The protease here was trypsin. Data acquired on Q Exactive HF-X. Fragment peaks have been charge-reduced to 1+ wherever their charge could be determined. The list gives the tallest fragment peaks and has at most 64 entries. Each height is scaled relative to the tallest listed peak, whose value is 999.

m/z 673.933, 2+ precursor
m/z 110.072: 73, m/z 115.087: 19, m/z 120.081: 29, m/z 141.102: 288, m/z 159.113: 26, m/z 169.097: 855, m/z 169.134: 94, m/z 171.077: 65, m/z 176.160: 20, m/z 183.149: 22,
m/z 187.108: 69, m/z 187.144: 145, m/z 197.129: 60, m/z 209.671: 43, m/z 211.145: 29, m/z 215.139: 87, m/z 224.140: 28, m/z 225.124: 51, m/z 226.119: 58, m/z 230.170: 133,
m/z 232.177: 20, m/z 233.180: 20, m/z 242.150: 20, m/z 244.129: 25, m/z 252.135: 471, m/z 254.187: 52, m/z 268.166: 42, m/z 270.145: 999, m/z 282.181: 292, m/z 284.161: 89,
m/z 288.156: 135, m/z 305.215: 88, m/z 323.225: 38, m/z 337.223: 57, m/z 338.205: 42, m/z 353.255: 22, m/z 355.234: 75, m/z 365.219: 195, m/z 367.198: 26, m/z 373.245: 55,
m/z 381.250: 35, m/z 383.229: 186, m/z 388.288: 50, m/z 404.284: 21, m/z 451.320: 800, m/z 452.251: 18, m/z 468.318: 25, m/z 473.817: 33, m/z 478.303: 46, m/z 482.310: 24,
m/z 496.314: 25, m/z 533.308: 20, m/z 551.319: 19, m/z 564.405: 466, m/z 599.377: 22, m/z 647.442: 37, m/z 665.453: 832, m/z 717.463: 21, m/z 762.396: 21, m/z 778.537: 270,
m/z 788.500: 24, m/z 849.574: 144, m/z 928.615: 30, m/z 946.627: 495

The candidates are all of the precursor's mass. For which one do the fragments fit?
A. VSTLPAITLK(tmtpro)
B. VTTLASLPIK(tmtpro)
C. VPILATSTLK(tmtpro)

Candidate A: VSTLPAITLK(tmtpro). How many b and y ions match? 9 for A, 2 for B and 4 for C.

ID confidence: 0.99
Annotation: {"159.113": "a2+", "169.097": "b2-H2O+", "183.149": "internal LP-CO", "187.108": "b2+", "187.144": "internal TL-CO", "197.129": "internal TL-H2O", "211.145": "internal LP", "215.139": "internal TL", "270.145": "b3-H2O+", "282.181": "internal LPA", "288.156": "b3+", "305.215": "tag ion", "383.229": "b4-H2O+", "451.320": "y1+", "473.817": "y6++", "496.314": "internal PAITL", "551.319": "b6-H2O+", "564.405": "y2+", "647.442": "y3-H2O+", "665.453": "y3+", "778.537": "y4+", "849.574": "y5+", "928.615": "y6-H2O+", "946.627": "y6+"}